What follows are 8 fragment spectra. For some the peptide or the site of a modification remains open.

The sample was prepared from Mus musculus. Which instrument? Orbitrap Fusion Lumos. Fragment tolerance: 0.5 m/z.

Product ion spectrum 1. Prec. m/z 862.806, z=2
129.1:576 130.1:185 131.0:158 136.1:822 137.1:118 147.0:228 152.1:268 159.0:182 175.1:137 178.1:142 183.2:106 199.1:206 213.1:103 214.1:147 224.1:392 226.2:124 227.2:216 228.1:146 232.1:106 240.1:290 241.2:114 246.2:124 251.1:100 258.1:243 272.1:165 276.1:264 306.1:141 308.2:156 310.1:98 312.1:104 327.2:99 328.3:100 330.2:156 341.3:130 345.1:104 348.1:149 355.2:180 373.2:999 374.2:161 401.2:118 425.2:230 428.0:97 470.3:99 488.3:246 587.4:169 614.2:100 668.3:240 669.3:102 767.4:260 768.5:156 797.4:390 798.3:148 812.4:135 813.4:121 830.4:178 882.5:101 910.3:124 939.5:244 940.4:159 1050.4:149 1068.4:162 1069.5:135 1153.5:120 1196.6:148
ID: unknown

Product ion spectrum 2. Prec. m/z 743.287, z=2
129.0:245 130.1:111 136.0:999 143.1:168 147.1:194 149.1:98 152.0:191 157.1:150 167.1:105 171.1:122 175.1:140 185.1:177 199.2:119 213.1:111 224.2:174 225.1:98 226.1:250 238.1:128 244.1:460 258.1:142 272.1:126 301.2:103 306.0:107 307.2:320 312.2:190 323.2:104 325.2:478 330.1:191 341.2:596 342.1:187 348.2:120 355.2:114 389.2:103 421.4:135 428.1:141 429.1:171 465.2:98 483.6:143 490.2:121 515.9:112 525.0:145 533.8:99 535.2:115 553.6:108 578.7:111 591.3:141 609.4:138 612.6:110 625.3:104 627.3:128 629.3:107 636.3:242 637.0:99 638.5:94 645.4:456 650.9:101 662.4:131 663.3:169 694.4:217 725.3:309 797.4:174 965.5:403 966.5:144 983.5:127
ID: S(ph)PGTPAGEGS(ph)GSPPK
Posterior probability: 30%
Other possibilities: SPGT(ph)PAGEGS(ph)GSPPK [30%]; S(ph)PGTPAGEGSGS(ph)PPK [20%]; SPGT(ph)PAGEGSGS(ph)PPK [15%]
Interpreted peaks, taking the likeliest candidate: {"129.0": "y1-H2O", "147.1": "y1", "167.1": "b2-H3PO4", "224.2": "b3-H3PO4", "226.1": "y2-H2O", "244.1": "y2", "323.2": "y3-H2O", "325.2": "b4-H3PO4", "341.2": "y3", "355.2": "y7(2+)", "428.1": "y4", "591.3": "b6", "694.4": "precursor-H3PO4(2+)", "797.4": "y9-H3PO4", "965.5": "y11-H3PO4"}

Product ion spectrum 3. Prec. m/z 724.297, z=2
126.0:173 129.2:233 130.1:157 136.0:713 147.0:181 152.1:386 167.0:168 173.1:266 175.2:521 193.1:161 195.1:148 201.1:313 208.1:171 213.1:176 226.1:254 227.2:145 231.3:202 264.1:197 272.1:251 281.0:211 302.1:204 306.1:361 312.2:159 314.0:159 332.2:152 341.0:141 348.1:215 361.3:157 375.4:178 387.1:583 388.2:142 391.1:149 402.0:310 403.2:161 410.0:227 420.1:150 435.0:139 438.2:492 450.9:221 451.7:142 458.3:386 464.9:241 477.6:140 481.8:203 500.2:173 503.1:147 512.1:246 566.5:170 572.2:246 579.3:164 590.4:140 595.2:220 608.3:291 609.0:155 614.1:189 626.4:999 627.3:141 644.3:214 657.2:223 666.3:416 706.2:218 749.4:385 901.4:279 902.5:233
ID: AETETS(ph)PGHAPDR
Posterior probability: 75%
Other possibilities: AETET(ph)SPGHAPDR [20%]
Interpreted peaks, taking the likeliest candidate: {"173.1": "a2", "175.2": "y1", "201.1": "b2", "302.1": "b3", "375.4": "y7(2+)", "387.1": "y3", "388.2": "y3+i", "458.3": "y4", "595.2": "y5", "749.4": "y7"}

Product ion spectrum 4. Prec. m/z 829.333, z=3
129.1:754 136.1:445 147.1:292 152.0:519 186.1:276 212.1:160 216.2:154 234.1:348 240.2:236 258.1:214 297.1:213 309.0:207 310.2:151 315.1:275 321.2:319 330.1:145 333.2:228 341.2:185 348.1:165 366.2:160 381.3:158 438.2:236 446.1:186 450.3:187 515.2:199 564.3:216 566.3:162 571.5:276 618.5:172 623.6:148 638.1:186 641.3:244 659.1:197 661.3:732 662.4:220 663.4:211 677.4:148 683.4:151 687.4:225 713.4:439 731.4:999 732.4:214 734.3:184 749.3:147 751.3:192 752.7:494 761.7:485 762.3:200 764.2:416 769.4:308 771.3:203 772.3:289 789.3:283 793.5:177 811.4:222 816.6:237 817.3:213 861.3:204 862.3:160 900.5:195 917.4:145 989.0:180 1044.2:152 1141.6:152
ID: GKES(ph)QEQPVS(ph)DSHQQPNESSK
Posterior probability: 65%
Other possibilities: GKES(ph)QEQPVSDS(ph)HQQPNESSK [20%]; GKESQEQPVS(ph)DS(ph)HQQPNESSK [10%]
Interpreted peaks, taking the likeliest candidate: {"129.1": "y1-H2O", "147.1": "y1", "186.1": "b2", "234.1": "y2", "297.1": "b3-H2O", "315.1": "b3", "321.2": "y3", "450.3": "y4", "564.3": "y5", "571.5": "y10(2+)", "641.3": "b6-H3PO4", "661.3": "y6", "662.4": "y6+i", "769.4": "b7-H3PO4", "772.3": "y7-NH3", "789.3": "y7", "917.4": "y8"}

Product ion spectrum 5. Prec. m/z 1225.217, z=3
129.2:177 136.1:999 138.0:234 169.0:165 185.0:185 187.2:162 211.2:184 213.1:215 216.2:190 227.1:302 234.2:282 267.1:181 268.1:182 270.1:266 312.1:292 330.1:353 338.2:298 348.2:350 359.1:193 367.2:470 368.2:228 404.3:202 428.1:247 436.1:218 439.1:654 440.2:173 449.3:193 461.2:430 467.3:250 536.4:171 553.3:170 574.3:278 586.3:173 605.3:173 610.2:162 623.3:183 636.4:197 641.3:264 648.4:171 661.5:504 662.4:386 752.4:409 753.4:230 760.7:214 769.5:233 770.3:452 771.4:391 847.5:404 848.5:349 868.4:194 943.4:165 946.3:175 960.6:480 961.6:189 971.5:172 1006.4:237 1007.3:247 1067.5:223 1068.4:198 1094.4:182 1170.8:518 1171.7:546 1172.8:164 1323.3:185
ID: unidentified

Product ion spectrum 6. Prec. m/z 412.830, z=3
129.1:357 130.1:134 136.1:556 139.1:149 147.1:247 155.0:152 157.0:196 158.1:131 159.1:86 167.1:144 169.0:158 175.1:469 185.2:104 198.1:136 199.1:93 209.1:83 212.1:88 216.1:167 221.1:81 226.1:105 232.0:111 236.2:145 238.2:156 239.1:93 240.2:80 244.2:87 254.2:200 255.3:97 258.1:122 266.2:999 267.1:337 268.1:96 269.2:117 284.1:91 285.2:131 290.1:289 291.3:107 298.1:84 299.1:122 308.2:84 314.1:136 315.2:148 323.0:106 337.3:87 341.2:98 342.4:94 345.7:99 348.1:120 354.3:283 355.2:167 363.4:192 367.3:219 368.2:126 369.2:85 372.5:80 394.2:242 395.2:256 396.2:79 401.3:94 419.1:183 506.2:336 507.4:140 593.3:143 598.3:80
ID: KSSSSS(ph)SSEDR
Posterior probability: 40%
Other possibilities: KSSSS(ph)SSSEDR [20%]; KSSS(ph)SSSSEDR [15%]; KSS(ph)SSSSSEDR [15%]
Interpreted peaks, taking the likeliest candidate: {"157.0": "y1-H2O", "175.1": "y1", "198.1": "b2-H2O", "216.1": "b2", "290.1": "y2", "419.1": "y3", "506.2": "y4", "507.4": "y4+i", "593.3": "y5"}

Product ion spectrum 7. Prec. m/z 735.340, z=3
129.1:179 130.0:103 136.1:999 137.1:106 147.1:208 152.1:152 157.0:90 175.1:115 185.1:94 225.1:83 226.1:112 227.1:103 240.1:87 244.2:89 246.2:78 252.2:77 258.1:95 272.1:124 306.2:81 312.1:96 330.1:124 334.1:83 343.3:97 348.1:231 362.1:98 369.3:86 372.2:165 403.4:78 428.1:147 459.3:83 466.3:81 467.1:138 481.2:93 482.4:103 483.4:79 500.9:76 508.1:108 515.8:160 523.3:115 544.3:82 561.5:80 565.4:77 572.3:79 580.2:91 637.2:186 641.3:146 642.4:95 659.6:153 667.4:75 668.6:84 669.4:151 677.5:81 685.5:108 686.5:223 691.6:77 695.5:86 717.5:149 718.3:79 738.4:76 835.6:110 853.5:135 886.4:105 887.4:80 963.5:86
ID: not identified

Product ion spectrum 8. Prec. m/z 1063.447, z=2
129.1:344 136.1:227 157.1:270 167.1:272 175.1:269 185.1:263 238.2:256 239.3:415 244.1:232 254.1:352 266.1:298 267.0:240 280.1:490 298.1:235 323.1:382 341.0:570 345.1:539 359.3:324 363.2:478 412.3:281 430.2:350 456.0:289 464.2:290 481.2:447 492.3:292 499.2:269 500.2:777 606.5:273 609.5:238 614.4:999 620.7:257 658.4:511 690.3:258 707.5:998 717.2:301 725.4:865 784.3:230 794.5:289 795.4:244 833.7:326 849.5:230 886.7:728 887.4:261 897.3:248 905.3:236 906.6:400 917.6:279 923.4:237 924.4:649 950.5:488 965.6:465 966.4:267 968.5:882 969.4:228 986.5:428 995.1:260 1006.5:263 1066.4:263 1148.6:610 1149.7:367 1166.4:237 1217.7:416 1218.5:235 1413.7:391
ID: GTPSSSPVS(ph)PQES(ph)PKHESK
Posterior probability: 70%
Other possibilities: GTPSSS(ph)PVSPQES(ph)PKHESK [5%]; GT(ph)PSSSPVSPQES(ph)PKHESK [5%]
Interpreted peaks, taking the likeliest candidate: {"129.1": "y1-H2O", "238.2": "b3-H2O", "363.2": "y3", "412.3": "b5-H2O", "430.2": "b5", "499.2": "b6-H2O", "500.2": "y4", "614.4": "b7", "658.4": "y11-H3PO4(2+)", "707.5": "y11(2+)", "725.4": "y6", "794.5": "y7-H3PO4", "833.7": "b16-H3PO4(2+)", "923.4": "y8-H3PO4", "1148.6": "y10-H3PO4", "1413.7": "y11"}